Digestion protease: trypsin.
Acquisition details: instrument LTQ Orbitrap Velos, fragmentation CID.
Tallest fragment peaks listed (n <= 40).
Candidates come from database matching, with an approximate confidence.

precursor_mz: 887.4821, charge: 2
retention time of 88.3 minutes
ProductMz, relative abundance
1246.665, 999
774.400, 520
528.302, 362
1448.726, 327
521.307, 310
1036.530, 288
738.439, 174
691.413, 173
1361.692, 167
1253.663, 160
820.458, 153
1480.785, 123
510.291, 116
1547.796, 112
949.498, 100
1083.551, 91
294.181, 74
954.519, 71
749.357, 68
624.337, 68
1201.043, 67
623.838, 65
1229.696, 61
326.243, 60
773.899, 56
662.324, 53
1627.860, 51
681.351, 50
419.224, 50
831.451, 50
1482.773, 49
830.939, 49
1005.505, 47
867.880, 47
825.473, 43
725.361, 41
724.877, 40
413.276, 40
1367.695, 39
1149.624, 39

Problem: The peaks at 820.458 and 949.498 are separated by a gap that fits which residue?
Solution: The separation is 129.040, consistent with glutamate (E) at residue mass 129.043.

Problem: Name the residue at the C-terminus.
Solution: K, lysine.

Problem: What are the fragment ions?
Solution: 294.181 y2+ +FK, 521.307 y4+ +NI, 691.413 y6+ +GI, 820.458 y7+ +E, 949.498 y8+ +E, 1036.530 y9+ +S, 1149.624 y10+ +I, 1246.665 y11+ +P, 623.838 y11++, 1361.692 y12+ +D, 681.351 y12++, 1448.726 y13+ +S, 1547.796 y14+ +V, 774.400 y14++, 830.939 y15++ +L, 326.243 b3+ +ILV, 413.276 b4+ +S, 528.302 b5+ +D, 738.439 b7+ +PI, 825.473 b8+ +S, 954.519 b9+ +E, 1083.551 b10+ +E, 1253.663 b12+ +GI, 1367.695 b13+ +N, 1480.785 b14+ +I, 1627.860 b15+ +F, 510.291 b5-H2O+, 624.337 y11++ iso1

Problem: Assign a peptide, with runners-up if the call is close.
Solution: ILVSDPISEEGINIFK, almost certain

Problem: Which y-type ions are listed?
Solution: y2, y4, y6, y7, y8, y9, y10, y11, y12, y13, y14 and y15.

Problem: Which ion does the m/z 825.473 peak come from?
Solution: Peak at m/z 825.473, assigned b8+: the first 8 residues (ILVSDPIS), charge 1+.

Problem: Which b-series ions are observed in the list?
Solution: b3, b4, b5, b7, b8, b9, b10, b12, b13, b14 and b15.